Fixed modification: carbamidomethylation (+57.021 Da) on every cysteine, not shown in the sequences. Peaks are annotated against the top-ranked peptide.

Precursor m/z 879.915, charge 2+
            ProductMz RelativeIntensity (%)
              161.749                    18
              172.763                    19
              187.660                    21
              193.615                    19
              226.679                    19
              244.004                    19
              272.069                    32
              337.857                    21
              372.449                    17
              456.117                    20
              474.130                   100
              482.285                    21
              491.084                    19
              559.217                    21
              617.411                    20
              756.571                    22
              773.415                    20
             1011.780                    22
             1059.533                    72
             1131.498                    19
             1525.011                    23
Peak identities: 272.069 is b2 | 456.117 is b4-H2O | 474.130 is b4 | 482.285 is y4 | 773.415 is y6 | 1059.533 is y9
Top candidate: (pyro)-QCSDLLSQAQYHVAR
Posterior probability: 0.90
Mods: cyclisation to pyroglutamate on the N-terminus; Calculated mass: 1757.8155 Da; Bonds covered: 5 of 14; From protein: RNA polymerase-associated protein CTR9 homolog (CTR9, Q6PD62); Position in protein: 816-830; Organism: Homo sapiens; Observed mass: 1757.815 Da; Residues whose order the peaks leave open: Q1-C2, S3-D4, S7-A9, Q10-Y11, H12-R15

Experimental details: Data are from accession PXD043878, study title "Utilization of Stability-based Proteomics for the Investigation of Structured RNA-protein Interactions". Organism: Homo sapiens. Conditions of this sample: strain: LNCaP; material: nuclear lysate. The protease used was trypsin. MS instrument: Orbitrap Exploris 480 | fragmentation: HCD.